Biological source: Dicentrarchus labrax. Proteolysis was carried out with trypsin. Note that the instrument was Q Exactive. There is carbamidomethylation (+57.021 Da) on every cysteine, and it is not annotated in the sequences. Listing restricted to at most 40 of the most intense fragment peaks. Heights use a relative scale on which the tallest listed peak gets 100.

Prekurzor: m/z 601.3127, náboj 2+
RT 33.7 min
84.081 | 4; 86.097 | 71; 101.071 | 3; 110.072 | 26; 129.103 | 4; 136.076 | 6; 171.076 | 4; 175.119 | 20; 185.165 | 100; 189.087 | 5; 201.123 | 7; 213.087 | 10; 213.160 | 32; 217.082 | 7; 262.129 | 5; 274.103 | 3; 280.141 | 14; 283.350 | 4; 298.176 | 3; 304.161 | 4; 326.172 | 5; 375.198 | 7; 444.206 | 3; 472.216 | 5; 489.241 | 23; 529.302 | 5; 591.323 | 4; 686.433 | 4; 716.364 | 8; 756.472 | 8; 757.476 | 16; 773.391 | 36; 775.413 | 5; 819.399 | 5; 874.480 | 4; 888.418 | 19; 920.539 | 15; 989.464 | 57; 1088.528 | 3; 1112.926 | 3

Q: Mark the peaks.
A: 86.10: Imm-L/I | 175.12: y1 | 185.17: a2 | 189.09: int(TD-CO) | 201.12: int(VT) | 213.16: b2 | 217.08: int(TD) | 274.10: int(TDG) | 304.16: y2 | 375.20: y3 | 472.22: y4-NH3 | 489.24: y4 | 716.36: y6 | 773.39: y7 | 888.42: y8 | 989.46: y9 | 1088.53: y10

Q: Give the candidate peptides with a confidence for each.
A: LVTDGNINAER
Posterior probability: 0.99

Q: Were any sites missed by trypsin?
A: It has none.

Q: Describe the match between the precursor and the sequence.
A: We calculate m/z 601.3122, so the error is +0.8 ppm.